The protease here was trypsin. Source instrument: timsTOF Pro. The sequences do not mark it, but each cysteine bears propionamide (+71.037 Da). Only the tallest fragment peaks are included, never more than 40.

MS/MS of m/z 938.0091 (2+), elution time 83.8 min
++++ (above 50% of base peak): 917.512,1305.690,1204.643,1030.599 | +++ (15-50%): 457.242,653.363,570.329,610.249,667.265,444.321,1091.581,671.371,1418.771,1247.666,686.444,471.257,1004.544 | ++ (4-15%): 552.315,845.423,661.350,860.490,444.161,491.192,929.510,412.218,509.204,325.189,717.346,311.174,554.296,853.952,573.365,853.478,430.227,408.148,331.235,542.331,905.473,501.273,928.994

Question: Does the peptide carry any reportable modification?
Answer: None to report.

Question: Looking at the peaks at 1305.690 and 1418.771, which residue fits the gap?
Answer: The spacing of 113.081 matches leucine or isoleucine (L/I), whose residue mass is 113.084.

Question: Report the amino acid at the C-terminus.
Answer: Residue: lysine (K).

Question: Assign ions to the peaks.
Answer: 331.235 -> y3 +IAK, 444.321 -> y4 +L, 573.365 -> y5 +E, 686.444 -> y6 +L, 860.490 -> y7 +C, 917.512 -> y8 +G, 1030.599 -> y9 +L, 1204.643 -> y10 +C, 1305.690 -> y11 +T, 1418.771 -> y12 +L, 457.242 -> b5, 570.329 -> b6 +L, 671.371 -> b7 +T, 845.423 -> b8 +C, 311.174 -> b4-H2O, 552.315 -> b6-H2O, 653.363 -> b7-H2O, 542.331 -> a6, 928.994 -> precursor-H2O²⁺

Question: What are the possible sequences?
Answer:
- VAASQLTCLGCLELIAK 99%

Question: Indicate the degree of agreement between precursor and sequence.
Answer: Calculated m/z: 938.0075; error: +1.7 ppm.